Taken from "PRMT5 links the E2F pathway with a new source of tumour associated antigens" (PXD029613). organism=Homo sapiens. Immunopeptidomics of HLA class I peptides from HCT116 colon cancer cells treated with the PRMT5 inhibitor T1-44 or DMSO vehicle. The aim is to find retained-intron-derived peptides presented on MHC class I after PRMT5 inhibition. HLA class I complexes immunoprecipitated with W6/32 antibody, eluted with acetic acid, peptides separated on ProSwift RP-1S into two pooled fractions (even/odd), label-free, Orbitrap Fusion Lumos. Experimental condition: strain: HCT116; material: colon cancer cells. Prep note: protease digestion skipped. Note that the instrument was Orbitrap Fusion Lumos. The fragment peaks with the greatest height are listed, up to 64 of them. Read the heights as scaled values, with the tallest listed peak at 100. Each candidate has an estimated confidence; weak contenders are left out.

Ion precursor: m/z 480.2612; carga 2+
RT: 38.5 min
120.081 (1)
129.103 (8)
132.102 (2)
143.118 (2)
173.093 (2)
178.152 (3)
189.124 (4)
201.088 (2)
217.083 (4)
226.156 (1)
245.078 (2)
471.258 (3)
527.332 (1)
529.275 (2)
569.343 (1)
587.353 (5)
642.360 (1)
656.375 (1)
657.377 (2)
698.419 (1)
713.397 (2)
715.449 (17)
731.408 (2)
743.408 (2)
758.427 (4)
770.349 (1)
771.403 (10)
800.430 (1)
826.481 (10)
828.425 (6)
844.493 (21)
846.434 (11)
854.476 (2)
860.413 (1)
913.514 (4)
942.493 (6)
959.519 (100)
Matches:
- DEKRLEGL, 0.99
Formula: C40H70N12O15; Explained intensity: 78%; Taxon: Homo sapiens; Precursor neutral mass: 958.508 Da; Stretches of unproven order: none
What each peak is: 959.52 (p), 844.49 (y7), 715.45 (y6), 771.40 (b6), 826.48 (y7-18), 828.43 (b7), 587.35 (y5), 217.08 (a2), 189.12 (y2), 471.26 (p-18^2), 743.41 (a6), 132.10 (y1), 245.08 (b2), 529.28 (b4), 642.36 (b5), 698.42 (y6-17), 800.43 (a7), 569.34 (y5-18), 527.33 (internal EKRL)